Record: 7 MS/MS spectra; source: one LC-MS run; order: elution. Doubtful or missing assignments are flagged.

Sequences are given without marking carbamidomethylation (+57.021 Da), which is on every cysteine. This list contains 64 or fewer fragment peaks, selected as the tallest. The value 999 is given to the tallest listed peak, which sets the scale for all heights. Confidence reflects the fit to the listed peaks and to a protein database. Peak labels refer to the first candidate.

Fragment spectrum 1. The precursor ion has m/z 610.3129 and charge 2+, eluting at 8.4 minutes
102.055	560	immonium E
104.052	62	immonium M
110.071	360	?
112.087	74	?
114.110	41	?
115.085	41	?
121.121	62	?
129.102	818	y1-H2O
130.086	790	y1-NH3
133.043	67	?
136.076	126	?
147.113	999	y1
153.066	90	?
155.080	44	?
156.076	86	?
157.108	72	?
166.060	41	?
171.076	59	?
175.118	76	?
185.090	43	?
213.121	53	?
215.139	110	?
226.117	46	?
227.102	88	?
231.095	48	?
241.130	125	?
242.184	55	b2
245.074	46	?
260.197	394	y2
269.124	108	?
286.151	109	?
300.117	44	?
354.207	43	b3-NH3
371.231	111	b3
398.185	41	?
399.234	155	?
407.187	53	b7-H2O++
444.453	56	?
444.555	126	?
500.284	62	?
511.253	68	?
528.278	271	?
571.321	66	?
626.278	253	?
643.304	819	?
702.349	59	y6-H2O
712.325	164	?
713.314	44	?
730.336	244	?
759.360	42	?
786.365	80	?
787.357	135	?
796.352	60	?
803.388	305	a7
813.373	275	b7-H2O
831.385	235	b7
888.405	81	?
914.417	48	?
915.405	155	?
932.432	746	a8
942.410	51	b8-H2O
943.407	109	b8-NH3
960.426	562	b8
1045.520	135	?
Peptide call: KLEEEMAELK, 0.70

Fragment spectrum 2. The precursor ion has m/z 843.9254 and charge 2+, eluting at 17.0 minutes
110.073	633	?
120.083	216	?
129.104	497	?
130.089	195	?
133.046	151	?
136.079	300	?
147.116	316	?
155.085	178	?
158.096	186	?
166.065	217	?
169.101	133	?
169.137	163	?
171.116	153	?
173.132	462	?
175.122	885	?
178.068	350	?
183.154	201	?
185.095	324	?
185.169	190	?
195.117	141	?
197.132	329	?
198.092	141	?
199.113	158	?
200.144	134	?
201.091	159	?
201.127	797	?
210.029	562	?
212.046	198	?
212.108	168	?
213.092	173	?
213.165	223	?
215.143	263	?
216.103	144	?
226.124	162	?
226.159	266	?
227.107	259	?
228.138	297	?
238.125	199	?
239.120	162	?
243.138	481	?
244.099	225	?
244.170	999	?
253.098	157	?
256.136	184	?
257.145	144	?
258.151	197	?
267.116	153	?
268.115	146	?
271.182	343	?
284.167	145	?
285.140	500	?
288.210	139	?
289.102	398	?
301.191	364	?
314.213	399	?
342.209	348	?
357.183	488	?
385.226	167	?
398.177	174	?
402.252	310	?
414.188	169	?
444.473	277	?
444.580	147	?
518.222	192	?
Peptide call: no confident match

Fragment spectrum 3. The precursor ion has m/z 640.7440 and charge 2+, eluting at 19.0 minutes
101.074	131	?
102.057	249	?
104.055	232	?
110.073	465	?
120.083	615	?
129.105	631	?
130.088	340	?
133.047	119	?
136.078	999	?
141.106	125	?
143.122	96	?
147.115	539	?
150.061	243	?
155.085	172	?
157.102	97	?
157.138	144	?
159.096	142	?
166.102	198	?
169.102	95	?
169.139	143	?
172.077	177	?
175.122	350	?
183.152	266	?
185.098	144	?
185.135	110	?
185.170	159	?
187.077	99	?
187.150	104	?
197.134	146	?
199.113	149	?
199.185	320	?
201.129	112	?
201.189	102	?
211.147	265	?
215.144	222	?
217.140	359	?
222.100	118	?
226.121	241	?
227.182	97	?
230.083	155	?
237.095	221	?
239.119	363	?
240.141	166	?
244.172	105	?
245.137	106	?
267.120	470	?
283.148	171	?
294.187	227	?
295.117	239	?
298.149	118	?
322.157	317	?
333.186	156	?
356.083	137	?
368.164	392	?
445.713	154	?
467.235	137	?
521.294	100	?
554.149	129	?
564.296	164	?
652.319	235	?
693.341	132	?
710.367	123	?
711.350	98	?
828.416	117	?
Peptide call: unknown

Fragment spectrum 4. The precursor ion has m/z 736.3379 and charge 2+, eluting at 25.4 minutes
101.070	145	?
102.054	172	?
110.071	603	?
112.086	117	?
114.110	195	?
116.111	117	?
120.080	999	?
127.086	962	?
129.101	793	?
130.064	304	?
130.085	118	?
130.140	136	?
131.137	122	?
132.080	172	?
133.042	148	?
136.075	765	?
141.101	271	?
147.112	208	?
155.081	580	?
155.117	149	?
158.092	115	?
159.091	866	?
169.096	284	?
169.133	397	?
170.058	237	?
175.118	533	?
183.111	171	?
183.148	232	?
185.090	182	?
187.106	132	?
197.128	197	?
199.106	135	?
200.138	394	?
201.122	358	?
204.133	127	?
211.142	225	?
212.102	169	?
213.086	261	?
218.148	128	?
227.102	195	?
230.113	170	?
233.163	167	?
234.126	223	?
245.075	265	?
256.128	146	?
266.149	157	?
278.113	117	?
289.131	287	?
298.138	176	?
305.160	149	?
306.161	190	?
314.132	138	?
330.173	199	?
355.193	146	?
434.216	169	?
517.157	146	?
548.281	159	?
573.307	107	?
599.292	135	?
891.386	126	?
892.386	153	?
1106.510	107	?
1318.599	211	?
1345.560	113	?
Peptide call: no reliable match

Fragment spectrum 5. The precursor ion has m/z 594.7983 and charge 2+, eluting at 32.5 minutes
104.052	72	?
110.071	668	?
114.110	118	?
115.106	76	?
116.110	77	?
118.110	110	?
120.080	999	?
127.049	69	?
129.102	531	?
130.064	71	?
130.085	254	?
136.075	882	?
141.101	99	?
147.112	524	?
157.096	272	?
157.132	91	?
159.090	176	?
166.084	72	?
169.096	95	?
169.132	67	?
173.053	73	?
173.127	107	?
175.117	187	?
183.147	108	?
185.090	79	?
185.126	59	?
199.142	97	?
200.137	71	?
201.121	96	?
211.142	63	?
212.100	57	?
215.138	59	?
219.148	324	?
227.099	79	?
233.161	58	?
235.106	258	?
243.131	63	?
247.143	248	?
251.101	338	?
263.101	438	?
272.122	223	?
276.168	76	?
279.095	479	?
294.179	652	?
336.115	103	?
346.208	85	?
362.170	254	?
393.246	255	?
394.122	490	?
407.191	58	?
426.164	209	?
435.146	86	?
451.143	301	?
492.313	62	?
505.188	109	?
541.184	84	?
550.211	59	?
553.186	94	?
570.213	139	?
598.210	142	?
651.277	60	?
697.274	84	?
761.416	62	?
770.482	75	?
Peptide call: no peptide assigned

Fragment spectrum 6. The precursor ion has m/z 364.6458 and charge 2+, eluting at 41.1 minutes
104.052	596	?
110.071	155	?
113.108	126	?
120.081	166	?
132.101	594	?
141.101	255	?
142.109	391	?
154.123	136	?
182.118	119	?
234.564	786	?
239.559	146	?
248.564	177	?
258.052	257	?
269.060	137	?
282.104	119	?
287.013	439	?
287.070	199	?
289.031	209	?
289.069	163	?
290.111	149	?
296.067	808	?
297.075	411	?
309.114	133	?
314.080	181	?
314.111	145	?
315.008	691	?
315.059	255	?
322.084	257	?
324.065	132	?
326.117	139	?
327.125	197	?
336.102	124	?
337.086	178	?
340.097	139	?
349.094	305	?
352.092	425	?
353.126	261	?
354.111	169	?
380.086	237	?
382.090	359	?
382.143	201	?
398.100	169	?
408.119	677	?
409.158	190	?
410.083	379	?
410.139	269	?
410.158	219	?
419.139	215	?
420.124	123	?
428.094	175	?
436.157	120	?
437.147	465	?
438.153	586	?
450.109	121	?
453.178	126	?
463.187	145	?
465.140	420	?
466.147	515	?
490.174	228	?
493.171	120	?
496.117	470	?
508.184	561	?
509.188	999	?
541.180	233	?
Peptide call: unassigned

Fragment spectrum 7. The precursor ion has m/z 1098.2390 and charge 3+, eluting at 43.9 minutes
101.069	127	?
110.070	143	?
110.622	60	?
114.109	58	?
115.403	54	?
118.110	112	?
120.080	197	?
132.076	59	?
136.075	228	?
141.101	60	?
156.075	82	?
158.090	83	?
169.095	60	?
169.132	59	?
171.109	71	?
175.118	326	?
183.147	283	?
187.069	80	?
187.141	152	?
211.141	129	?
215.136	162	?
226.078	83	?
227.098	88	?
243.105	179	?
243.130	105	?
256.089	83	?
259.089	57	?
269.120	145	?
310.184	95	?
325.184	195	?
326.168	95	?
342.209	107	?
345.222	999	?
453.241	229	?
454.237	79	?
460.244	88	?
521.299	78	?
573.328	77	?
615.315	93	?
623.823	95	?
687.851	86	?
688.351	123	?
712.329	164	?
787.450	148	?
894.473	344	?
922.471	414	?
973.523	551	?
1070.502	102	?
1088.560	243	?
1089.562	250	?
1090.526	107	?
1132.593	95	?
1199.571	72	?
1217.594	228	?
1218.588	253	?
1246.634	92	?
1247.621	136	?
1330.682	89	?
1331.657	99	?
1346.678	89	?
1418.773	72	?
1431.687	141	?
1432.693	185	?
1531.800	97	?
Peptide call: no reliable match

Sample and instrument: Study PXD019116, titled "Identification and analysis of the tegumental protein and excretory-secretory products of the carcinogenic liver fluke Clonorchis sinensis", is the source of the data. Organisms in this study: Rattus norvegicus and Clonorchis sinensis. Experimental condition: time: adult stage. For digestion, trypsin was used. Instrument | LTQ Orbitrap Elite.